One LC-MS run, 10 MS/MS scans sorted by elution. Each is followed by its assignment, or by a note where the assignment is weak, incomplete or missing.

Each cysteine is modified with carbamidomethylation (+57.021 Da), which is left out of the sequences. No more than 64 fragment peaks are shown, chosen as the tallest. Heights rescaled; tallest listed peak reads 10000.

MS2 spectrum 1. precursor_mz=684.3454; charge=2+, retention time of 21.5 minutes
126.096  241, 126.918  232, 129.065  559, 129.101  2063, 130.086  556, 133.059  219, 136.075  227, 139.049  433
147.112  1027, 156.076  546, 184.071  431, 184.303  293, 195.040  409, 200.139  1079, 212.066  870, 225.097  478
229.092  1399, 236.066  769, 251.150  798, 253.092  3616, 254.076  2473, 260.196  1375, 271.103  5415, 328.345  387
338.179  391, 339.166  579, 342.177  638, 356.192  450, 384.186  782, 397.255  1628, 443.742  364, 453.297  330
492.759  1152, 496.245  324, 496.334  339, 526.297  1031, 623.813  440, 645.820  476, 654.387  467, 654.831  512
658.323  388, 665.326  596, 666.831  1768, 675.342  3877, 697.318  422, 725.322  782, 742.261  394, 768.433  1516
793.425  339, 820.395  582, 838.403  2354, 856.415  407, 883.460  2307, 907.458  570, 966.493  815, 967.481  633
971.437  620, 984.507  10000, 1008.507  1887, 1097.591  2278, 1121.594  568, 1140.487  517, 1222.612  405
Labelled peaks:
m/z 984.507: y8
m/z 271.103: b2
m/z 675.342: parent-H2O 2+
m/z 253.092: b2-H2O
m/z 254.076: b2-NH3
m/z 883.460: y7
m/z 1097.591: y9
m/z 129.101: y1-H2O
m/z 397.255: y3
m/z 768.433: y6
m/z 260.196: y2
m/z 492.759: y8 2+
m/z 526.297: y4
m/z 147.112: y1
m/z 966.493: y8-H2O
m/z 251.150: internal HL
m/z 384.186: b3
m/z 967.481: y8-NH3
m/z 971.437: b8
m/z 129.065: a1
m/z 130.086: y1-NH3
m/z 654.387: y5
m/z 356.192: a3
Peptide matches: {"[+42.0106]-NNITDNKEHLK": 0.80}

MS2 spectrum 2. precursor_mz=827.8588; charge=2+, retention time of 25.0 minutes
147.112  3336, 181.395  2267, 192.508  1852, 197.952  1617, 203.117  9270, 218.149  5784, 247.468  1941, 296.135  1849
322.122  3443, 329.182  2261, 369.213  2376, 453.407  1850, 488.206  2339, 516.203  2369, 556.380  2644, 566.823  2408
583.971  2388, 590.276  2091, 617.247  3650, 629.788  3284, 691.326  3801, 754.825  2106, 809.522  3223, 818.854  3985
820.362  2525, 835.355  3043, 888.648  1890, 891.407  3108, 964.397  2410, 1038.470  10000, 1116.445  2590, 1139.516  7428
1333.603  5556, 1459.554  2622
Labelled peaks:
m/z 1038.470: y9
m/z 1139.516: y10
m/z 218.149: y2
m/z 1333.603: y12
m/z 818.854: parent-H2O 2+
m/z 691.326: y6
m/z 617.247: b5
m/z 322.122: b2
m/z 147.112: y1
m/z 629.788: y11-H2O 2+
m/z 891.407: y8
m/z 835.355: b7
m/z 820.362: y7
m/z 964.397: b8
m/z 516.203: b4
m/z 488.206: a4
m/z 329.182: y3-H2O
m/z 590.276: y5
m/z 296.135: internal GHT
Peptide matches: {"[+43.0058]-FMGHTFAETQDEAK": 0.85}
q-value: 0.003

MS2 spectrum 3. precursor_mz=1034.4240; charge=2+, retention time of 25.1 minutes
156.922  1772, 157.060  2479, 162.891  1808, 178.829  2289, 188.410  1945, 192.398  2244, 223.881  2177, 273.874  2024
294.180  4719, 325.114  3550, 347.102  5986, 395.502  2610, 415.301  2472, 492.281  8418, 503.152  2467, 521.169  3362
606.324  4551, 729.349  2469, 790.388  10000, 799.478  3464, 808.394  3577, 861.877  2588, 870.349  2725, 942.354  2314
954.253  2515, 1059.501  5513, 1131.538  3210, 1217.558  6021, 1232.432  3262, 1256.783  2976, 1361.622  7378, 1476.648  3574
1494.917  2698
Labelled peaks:
m/z 790.388: y6-H2O
m/z 492.281: y4
m/z 1361.622: y13
m/z 1217.558: y11
m/z 347.102: b3
m/z 1059.501: y9
m/z 294.180: y2
m/z 606.324: y5
m/z 808.394: y6
m/z 1476.648: y14
m/z 521.169: b5
m/z 503.152: b5-H2O
Peptide matches: {"ADCSSADGSSAGGHW[+15.9949]NPTFK": 0.75}

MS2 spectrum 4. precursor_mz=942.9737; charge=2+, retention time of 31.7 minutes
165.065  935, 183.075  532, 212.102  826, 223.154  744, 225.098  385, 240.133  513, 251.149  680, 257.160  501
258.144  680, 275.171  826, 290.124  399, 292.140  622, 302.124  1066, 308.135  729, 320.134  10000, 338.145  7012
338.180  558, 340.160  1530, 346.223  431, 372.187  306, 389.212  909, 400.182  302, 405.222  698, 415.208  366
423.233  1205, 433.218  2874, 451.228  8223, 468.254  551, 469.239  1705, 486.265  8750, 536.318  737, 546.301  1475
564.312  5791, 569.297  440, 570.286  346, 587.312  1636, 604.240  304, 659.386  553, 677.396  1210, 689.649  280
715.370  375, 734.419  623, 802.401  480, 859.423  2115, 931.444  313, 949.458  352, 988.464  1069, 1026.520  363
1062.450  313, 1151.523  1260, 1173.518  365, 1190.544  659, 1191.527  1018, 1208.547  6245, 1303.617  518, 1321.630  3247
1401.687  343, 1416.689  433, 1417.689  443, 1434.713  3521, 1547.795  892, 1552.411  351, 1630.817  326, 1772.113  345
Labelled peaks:
m/z 320.134: b3-H2O
m/z 486.265: y4
m/z 451.228: b4
m/z 338.145: b3
m/z 1208.547: y11
m/z 564.312: b5
m/z 1434.713: y13
m/z 1321.630: y12
m/z 433.218: b4-H2O
m/z 859.423: y8
m/z 469.239: y4-NH3
m/z 587.312: y5
m/z 340.160: internal PNQ
m/z 546.301: b5-H2O
m/z 1151.523: y10
m/z 677.396: b6
m/z 423.233: a4
m/z 988.464: y9
m/z 1191.527: y11-NH3
m/z 389.212: y3
m/z 1547.795: y14
m/z 212.102: internal PN
m/z 275.171: y2
m/z 223.154: internal HI-CO
m/z 536.318: a5
m/z 251.149: internal HI
m/z 258.144: y2-NH3
m/z 1190.544: y11-H2O
m/z 734.419: b7
m/z 338.180: internal SHI
m/z 659.386: b6-H2O
m/z 468.254: y4-H2O
m/z 183.075: b2-H2O
m/z 1303.617: y12-H2O
m/z 257.160: y2-H2O
m/z 802.401: y7
m/z 1417.689: y13-NH3
m/z 569.297: y5-H2O
m/z 225.098: internal SH
m/z 715.370: y6
m/z 1026.520: b9
m/z 570.286: y5-NH3
m/z 372.187: y3-NH3
Peptide matches: {"[+42.0106]-ASHILIGYEGSQTPNQK": 0.90}
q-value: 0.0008

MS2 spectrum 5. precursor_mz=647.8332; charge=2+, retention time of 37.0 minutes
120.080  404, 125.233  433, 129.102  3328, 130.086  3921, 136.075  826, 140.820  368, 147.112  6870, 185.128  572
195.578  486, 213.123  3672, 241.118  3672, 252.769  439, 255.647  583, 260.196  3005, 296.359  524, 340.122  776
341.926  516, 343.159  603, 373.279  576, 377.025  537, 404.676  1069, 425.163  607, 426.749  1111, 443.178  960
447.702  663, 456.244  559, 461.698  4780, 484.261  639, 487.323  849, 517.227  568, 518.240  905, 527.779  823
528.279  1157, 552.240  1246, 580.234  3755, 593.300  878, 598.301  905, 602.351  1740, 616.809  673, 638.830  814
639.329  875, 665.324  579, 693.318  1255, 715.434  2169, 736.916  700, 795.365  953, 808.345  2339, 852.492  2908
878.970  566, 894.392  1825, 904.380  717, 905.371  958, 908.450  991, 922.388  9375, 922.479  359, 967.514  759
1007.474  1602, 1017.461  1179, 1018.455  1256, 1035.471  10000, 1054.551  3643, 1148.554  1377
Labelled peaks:
m/z 1035.471: b9
m/z 922.388: b8
m/z 147.112: y1
m/z 461.698: b8 2+
m/z 130.086: y1-NH3
m/z 580.234: b5
m/z 213.123: a2
m/z 241.118: b2
m/z 1054.551: y9
m/z 129.102: y1-H2O
m/z 260.196: y2
m/z 852.492: y7
m/z 808.345: b7
m/z 715.434: y6
m/z 894.392: a8
m/z 602.351: y5
m/z 1007.474: a9
m/z 1148.554: b10
m/z 693.318: b6
m/z 552.240: a5
m/z 1017.461: b9-H2O
m/z 426.749: y7 2+
m/z 404.676: b7 2+
m/z 443.178: b4
m/z 518.240: b9 2+
m/z 639.329: parent-H2O 2+ 13C
m/z 487.323: y4
m/z 527.779: y9 2+
m/z 638.830: parent-H2O 2+
m/z 340.122: internal SDH
m/z 967.514: y8
m/z 904.380: b8-H2O
m/z 484.261: y8 2+
m/z 425.163: b4-H2O
m/z 343.159: internal IDN
m/z 665.324: a6
m/z 373.279: y3
m/z 456.244: internal IDNL
Peptide matches: {"[+26.0157]-VDSDHIDNLIK": 0.65}

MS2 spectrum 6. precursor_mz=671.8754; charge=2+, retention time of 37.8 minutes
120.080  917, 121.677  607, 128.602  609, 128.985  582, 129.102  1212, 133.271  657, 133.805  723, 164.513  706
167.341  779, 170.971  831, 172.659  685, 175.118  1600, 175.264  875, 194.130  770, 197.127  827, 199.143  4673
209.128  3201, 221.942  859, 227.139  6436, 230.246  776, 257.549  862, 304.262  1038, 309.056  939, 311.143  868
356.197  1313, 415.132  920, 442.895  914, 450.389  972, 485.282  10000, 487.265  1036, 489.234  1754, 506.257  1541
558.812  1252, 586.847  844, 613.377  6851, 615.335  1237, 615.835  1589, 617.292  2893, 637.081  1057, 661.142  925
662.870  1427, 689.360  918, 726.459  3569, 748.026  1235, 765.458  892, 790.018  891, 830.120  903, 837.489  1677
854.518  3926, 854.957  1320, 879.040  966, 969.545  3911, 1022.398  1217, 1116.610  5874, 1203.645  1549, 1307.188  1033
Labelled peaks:
m/z 485.282: y4
m/z 613.377: y5
m/z 227.139: b2
m/z 1116.610: y9
m/z 199.143: a2
m/z 854.518: y7
m/z 969.545: y8
m/z 726.459: y6
m/z 209.128: b2-H2O
m/z 617.292: b5
m/z 489.234: b4
m/z 837.489: y7-NH3
m/z 175.118: y1
m/z 1203.645: y10
m/z 662.870: parent-H2O 2+
m/z 356.197: b3-H2O
m/z 558.812: y9 2+
m/z 120.080: imm(F)
Peptide matches: {"[+26.0157]-ISFDQIKPNVR": 0.75}

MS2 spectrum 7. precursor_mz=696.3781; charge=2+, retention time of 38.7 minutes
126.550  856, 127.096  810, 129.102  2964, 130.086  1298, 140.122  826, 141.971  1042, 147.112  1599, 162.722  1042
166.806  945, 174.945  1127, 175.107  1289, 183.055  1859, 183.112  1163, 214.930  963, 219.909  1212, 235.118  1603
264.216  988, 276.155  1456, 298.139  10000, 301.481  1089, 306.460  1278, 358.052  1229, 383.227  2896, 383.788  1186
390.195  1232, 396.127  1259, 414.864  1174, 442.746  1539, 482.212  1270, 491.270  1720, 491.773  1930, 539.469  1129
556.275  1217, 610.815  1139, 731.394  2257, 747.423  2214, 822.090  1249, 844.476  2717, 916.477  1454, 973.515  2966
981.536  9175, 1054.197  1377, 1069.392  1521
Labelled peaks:
m/z 298.139: b3
m/z 981.536: y9
m/z 129.102: y1-H2O
m/z 747.423: y7
m/z 491.773: y9 2+ 13C
m/z 491.270: y9 2+
m/z 147.112: y1
m/z 442.746: y8 2+
m/z 276.155: y2
m/z 130.086: y1-NH3
m/z 183.112: b2
Peptide matches: {"[+26.0157]-VGDIPHSLASIEK": 0.85}
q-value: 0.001

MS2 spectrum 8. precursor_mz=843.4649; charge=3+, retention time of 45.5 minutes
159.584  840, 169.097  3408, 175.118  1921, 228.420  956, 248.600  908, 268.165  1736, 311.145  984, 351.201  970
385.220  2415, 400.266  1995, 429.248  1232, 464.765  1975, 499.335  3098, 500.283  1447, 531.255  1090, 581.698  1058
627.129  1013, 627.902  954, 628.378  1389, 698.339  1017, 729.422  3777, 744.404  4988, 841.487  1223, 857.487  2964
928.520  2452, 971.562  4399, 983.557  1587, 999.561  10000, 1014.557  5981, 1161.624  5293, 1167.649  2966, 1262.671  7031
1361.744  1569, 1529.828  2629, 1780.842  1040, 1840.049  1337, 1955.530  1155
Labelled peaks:
m/z 999.561: b9
m/z 1262.671: y11
m/z 1014.557: y9
m/z 1161.624: y10
m/z 744.404: b6
m/z 971.562: a9
m/z 729.422: y6
m/z 169.097: internal AP
m/z 499.335: y4
m/z 1167.649: b11
m/z 857.487: b7
m/z 1529.828: y14
m/z 928.520: b8
m/z 385.220: b3
m/z 400.266: y3
m/z 464.765: b8 2+
m/z 175.118: y1
m/z 268.165: internal PAV
m/z 1361.744: y12
m/z 500.283: b9 2+
m/z 628.378: y5
m/z 429.248: b7 2+
Peptide matches: {"RLDFP[+15.9949]VLAAPAVTFGDITEVPKR": 0.65}

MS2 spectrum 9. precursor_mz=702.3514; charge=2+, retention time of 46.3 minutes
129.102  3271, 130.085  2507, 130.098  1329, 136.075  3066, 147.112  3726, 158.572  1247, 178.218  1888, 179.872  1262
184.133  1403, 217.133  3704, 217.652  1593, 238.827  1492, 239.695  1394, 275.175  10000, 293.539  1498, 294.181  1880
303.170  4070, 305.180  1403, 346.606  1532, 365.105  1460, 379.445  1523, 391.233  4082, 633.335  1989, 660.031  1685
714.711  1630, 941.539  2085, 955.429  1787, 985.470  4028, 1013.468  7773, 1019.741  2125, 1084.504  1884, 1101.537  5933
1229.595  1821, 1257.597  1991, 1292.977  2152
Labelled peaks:
m/z 275.175: a2
m/z 1013.468: b7
m/z 1101.537: y8
m/z 391.233: y3
m/z 303.170: b2
m/z 985.470: a7
m/z 147.112: y1
m/z 129.102: y1-H2O
m/z 136.075: imm(Y)
m/z 130.085: y1-NH3
m/z 1257.597: b9
m/z 1084.504: y8-NH3
m/z 294.181: y2
m/z 1229.595: a9
Peptide matches: {"[+26.0157]-YLYDRFEPFK": 0.35}

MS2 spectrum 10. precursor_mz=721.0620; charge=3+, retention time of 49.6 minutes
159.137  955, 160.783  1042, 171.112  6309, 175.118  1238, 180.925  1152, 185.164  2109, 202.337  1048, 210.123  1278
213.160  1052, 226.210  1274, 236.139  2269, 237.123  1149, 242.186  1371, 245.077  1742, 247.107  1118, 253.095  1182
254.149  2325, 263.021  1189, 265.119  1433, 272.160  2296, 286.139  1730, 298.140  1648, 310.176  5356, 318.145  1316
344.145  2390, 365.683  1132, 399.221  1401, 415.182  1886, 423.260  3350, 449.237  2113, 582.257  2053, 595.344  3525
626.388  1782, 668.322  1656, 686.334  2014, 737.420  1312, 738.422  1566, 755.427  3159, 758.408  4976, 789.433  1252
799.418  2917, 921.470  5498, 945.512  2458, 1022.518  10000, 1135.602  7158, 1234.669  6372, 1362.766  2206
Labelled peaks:
m/z 1022.518: y8
m/z 1135.602: y9
m/z 1234.669: y10
m/z 171.112: internal VA
m/z 921.470: y7
m/z 310.176: y2
m/z 758.408: y6
m/z 595.344: y5
m/z 423.260: y3
m/z 799.418: b7
m/z 945.512: y16 2+
m/z 344.145: internal EDV
m/z 254.149: b2-H2O
m/z 272.160: b2
m/z 1362.766: y11
m/z 449.237: internal YTAL
m/z 185.164: internal VI-CO
m/z 686.334: b6
m/z 415.182: internal EDVA
m/z 245.077: internal ED
m/z 286.139: internal DVA
m/z 668.322: b6-H2O
m/z 738.422: y12 2+
m/z 265.119: internal TY
m/z 399.221: internal DVAL
m/z 242.186: internal LK
m/z 237.123: internal TY-CO
m/z 247.107: internal TY-H2O
m/z 213.160: internal VI
Peptide matches: {"[+42.0106]-TKEDVALKVITYYTALYK": 0.75, "TK[+42.0106]EDVALKVITYYTALYK": 0.10}
Localization is not certain.

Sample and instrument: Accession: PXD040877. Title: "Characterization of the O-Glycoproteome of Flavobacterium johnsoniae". Sample: Flavobacterium johnsoniae UW101. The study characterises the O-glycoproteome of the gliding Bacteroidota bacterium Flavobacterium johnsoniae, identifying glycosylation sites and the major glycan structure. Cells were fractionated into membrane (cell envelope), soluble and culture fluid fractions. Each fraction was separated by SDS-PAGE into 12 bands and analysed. Cells fractionated into membrane, soluble and culture fluid; SDS-PAGE, 12 gel bands excised, in-gel trypsin digestion; label-free LC-MS/MS on Orbitrap Fusion Lumos. The sample was digested using trypsin. The peptides were measured on Orbitrap Fusion Lumos.